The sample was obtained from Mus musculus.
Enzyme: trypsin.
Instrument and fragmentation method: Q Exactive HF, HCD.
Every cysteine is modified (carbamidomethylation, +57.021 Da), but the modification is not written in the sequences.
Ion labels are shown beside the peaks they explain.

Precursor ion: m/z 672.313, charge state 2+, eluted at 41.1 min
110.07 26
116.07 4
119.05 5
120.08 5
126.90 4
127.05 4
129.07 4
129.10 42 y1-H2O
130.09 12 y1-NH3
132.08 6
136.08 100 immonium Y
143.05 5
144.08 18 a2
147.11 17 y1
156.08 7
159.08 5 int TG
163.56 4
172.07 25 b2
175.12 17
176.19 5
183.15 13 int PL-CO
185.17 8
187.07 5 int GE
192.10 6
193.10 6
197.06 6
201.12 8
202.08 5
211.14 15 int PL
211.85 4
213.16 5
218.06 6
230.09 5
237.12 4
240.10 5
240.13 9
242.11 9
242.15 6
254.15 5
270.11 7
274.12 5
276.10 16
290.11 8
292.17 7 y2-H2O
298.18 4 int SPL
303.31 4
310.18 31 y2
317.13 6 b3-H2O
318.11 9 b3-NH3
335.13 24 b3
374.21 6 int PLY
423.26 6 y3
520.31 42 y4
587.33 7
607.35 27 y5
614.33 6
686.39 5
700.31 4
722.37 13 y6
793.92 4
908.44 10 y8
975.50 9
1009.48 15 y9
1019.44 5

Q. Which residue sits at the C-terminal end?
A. K, that is, lysine.

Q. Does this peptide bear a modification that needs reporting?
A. Yes. Modification(s): deamidation on N7.

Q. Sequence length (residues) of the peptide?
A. The peptide is 12 residues long.

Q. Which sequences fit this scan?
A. NGYTGEN(deam)SPLYK (confidence 99%)

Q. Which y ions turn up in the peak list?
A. y1, y2, y3, y4, y5, y6, y8 and y9.

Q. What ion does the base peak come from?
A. The annotation at m/z 136.08 is immonium Y, which stands for the immonium ion of tyrosine.

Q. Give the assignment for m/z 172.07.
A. Identity of m/z 172.07: b2 - the first 2 residues (NG), charge 1+.